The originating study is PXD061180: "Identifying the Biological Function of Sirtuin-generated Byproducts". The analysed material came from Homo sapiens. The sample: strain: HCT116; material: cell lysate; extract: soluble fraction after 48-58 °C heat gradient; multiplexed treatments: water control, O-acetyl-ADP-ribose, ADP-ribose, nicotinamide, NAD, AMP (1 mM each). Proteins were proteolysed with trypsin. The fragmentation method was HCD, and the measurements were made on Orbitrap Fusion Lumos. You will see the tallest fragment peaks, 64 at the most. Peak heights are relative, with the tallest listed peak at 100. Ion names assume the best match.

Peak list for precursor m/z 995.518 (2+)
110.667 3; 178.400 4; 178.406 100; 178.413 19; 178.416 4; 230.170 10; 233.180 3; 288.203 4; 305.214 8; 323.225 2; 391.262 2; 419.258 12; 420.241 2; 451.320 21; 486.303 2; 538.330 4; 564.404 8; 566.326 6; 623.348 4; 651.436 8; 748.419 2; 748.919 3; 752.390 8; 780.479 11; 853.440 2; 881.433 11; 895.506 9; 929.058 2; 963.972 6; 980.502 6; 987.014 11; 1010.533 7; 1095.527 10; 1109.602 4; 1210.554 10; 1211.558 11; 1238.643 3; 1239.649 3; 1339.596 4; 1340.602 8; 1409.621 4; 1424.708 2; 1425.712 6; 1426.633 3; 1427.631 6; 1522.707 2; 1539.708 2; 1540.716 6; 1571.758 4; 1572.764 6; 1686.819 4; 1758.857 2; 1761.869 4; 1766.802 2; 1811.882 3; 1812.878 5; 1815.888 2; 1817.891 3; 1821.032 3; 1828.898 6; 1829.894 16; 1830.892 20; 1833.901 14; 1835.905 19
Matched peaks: 305.214 [whole tag] | 391.262 [a1+] | 419.258 [b1+] | 451.320 [y1+] | 538.330 [a2+] | 564.404 [y2+] | 566.326 [b2+] | 623.348 [b3+] | 651.436 [y3+] | 752.390 [b4+] | 780.479 [y4+] | 853.440 [a5+] | 881.433 [b5+] | 895.506 [y5+] | 980.502 [b6+] | 1010.533 [y6+] | 1095.527 [b7+] | 1109.602 [y7+] | 1210.554 [b8+] | 1211.558 [b8+ isotope] | 1238.643 [y8+] | 1239.649 [y8+ isotope] | 1339.596 [b9+] | 1424.708 [y10+] | 1426.633 [b10+] | 1539.708 [b11+]
Rank 1: [TMTpro]-NFGEEVDDESLK[TMTpro]
Confidence: 99%
Competing matches: none in contention
Mods: a TMTpro tag on the N-terminus and a TMTpro tag on K12 | Molecular formula: C74[13C]14H138N16[15N]4O31 | Monoisotopic mass: 1989.0188 Da | Share of listed intensity explained: 36% | Bonds covered: 11 of 11 | Taxon: Homo sapiens | Neutral mass: 1989.021 Da | Stretches of unproven order: none